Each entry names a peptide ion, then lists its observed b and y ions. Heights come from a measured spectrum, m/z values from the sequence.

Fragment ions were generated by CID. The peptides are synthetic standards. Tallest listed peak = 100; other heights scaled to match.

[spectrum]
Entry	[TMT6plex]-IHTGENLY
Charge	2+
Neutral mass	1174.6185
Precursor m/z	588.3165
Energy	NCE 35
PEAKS
295.165:1.0 = y2
384.216:2.0 = b5^2
441.238:69.0 = b6^2
480.313:6.0 = b2
497.780:100.0 = b7^2
581.361:1.0 = b3
638.382:1.0 = b4
696.320:2.0 = y6
767.425:5.0 = b5
881.468:3.0 = b6
994.552:1.0 = b7

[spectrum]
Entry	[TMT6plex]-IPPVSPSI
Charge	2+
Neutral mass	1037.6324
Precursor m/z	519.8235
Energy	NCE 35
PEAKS
219.134:2.0 = y2
316.187:71.0 = y3
343.254:18.0 = b1
403.219:15.0 = y4
440.307:4.0 = b2
502.287:33.0 = y5
636.428:18.0 = b4
696.393:20.0 = y7
723.460:100.0 = b5
907.545:2.0 = b7

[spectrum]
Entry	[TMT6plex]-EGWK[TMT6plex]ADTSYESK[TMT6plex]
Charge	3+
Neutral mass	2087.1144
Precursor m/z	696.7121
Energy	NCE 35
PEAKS
359.213:6.0 = b1
376.276:4.0 = y1
416.234:2.0 = b2
463.308:15.0 = y2
480.289:6.0 = b4^2
515.808:4.0 = b5^2
573.321:100.0 = b6^2
592.350:8.0 = y3
602.314:12.0 = b3
623.845:6.0 = b7^2
667.361:11.0 = b8^2
743.911:5.0 = y9^2
748.893:8.0 = b9^2
755.414:7.0 = y4
813.414:12.0 = b10^2
836.951:4.0 = y10^2
842.446:7.0 = y5
856.930:6.0 = b11^2
865.462:24.0 = y11^2
943.493:58.0 = y6
959.571:5.0 = b4
1058.520:4.0 = y7
1129.557:2.0 = y8
1145.635:3.0 = b6

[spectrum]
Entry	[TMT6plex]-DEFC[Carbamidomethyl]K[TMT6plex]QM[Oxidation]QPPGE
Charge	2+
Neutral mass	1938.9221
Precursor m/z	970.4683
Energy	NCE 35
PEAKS
302.135:13.0 = y3
345.197:13.0 = b1
399.187:100.0 = y4
474.240:11.6 = b2
527.246:1.4 = y5
621.308:7.2 = b3
633.831:15.9 = b6^2
707.349:13.0 = b7^2
771.378:92.8 = b8^2
781.339:5.8 = b4
798.373:4.3 = y11^2
819.905:23.2 = b9^2
868.431:4.3 = b10^2
896.942:17.4 = b11^2
1138.597:11.6 = b5
1159.598:4.3 = y8
1266.655:18.8 = b6
1319.629:5.8 = y9
1413.691:13.0 = b7
1466.697:5.8 = y10
1541.749:66.7 = b8
1595.740:5.8 = y11

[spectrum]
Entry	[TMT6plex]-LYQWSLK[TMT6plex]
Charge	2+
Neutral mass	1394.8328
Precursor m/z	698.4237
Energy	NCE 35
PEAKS
343.254:65.0 = b1
376.276:59.0 = y1
489.360:32.0 = y2
506.318:55.0 = b2
527.300:5.0 = y6^2
576.392:78.0 = y3
634.376:87.0 = b3
762.471:95.0 = y4
820.456:34.0 = b4
890.530:55.0 = y5
907.488:31.0 = b5
1020.572:25.0 = b6
1053.593:100.0 = y6

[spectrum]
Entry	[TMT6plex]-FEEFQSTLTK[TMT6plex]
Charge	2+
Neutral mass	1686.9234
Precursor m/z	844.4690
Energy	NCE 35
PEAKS
376.276:50.0 = y1
377.239:36.0 = b1
477.323:59.0 = y2
506.281:67.0 = b2
590.407:44.0 = y3
591.832:7.0 = y8^2
635.324:100.0 = b3
691.455:44.0 = y4
778.487:91.0 = y5
782.392:53.0 = b4
906.546:45.0 = y6
910.451:69.0 = b5
997.483:34.0 = b6
1053.614:85.0 = y7
1098.531:25.0 = b7
1182.657:59.0 = y8
1211.615:32.0 = b8
1311.699:42.0 = y9
1312.662:50.0 = b9

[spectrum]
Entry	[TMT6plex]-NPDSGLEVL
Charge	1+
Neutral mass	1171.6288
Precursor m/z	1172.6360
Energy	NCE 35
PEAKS
344.213:7.0 = b1
441.266:2.0 = b2
556.293:35.0 = b3
643.325:7.0 = b4
700.346:12.0 = b5
813.430:26.0 = b6
829.430:19.0 = y8
942.473:92.0 = b7
1041.541:100.0 = b8

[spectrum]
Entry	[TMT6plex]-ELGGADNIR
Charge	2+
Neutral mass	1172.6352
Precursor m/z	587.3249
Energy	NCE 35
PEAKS
175.119:4.0 = y1
288.203:3.0 = y2
359.213:18.0 = b1
402.246:96.0 = y3
472.297:13.0 = b2
517.273:9.0 = y4
529.318:9.0 = b3
645.331:2.0 = y6
657.377:17.0 = b5
702.353:11.0 = y7
772.404:100.0 = b6
815.437:14.0 = y8
886.447:13.0 = b7
999.531:6.0 = b8

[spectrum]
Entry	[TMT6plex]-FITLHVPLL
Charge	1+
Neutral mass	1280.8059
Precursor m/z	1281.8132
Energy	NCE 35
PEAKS
490.323:2.0 = b2
591.370:5.0 = b3
704.454:14.0 = b4
841.513:50.0 = b5
940.582:100.0 = b6
1037.635:1.0 = b7
1150.719:6.0 = b8

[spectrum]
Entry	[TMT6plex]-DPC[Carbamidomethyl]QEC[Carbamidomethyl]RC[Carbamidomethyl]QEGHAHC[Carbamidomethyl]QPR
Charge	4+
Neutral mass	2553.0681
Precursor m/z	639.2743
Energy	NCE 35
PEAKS
272.172:4.0 = y2
345.197:39.0 = b1
349.164:15.0 = y5^2
384.682:14.0 = y6^2
400.230:3.0 = y3
407.184:2.0 = y10^3
453.212:5.0 = y7^2
460.528:1.0 = y11^3
481.722:44.0 = y8^2
546.244:7.0 = y9^2
560.261:68.0 = y4
565.905:37.0 = y13^3
596.247:47.0 = b12^3
608.919:6.0 = y14^3
610.273:10.0 = y10^2
619.926:13.0 = b13^3
651.606:1.0 = y15^3
665.612:15.0 = b14^3
690.288:3.0 = y11^2
697.320:59.0 = y5
704.949:2.0 = y16^3
718.956:3.0 = b15^3
732.305:26.0 = b9^2
737.300:100.0 = y17^3
761.642:15.0 = b16^3
768.357:38.0 = y6
793.993:3.0 = b17^3
796.826:56.0 = b10^2
825.337:44.0 = b11^2
859.382:23.0 = b5
893.866:28.0 = b12^2
905.416:4.0 = y7
912.875:3.0 = y14^2
929.385:28.0 = b13^2
997.914:2.0 = b14^2
1141.959:1.0 = b16^2

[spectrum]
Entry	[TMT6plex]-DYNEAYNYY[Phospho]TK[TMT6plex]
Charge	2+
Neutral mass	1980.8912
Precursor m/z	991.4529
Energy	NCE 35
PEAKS
345.197:37.0 = b1
376.276:28.0 = y1
477.323:21.0 = y2
508.260:17.0 = b2
622.303:38.0 = b3
720.353:26.0 = y3
751.346:84.0 = b4
819.358:3.0 = y10^2
822.383:100.0 = b5
883.416:47.0 = y4
985.446:4.0 = b6
997.459:7.0 = y5
1099.489:45.0 = b7
1160.523:61.0 = y6
1231.560:66.0 = y7
1262.553:40.0 = b8
1360.602:7.0 = y8
1474.645:14.0 = y9
1505.582:11.0 = b9
1606.630:7.0 = b10
1637.709:29.0 = y10